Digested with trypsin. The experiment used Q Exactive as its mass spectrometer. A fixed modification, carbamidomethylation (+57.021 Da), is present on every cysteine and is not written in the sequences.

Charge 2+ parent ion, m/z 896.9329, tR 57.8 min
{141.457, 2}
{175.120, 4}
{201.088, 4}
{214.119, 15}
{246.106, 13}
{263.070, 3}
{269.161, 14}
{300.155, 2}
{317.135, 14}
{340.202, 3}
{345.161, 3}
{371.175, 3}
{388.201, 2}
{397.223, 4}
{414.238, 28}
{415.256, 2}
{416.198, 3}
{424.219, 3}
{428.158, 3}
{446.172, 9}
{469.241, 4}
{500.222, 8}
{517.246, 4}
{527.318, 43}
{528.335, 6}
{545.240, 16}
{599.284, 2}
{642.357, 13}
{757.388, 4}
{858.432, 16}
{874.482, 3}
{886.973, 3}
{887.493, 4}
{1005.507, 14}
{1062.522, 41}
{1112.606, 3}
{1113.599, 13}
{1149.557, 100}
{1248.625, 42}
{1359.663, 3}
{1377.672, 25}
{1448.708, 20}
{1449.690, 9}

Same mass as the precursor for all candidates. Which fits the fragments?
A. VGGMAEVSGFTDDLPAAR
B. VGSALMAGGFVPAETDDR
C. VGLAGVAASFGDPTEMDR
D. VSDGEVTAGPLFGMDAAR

A, peptide VGGMAEVSGFTDDLPAAR.

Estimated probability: 0.99
Ion assignments: 175.120 [y1], 642.357 [y6], 757.388 [y7], 858.432 [y8], 1005.507 [y9], 1062.522 [y10], 1149.557 [y11], 1248.625 [y12], 1377.672 [y13], 1448.708 [y14], 214.119 [b3], 345.161 [b4], 416.198 [b5], 545.240 [b6], 397.223 [y4-NH3], 1359.663 [y13-H2O], 388.201 [a5], 517.246 [a6], 201.088 [int AE], 300.155 [int AEV]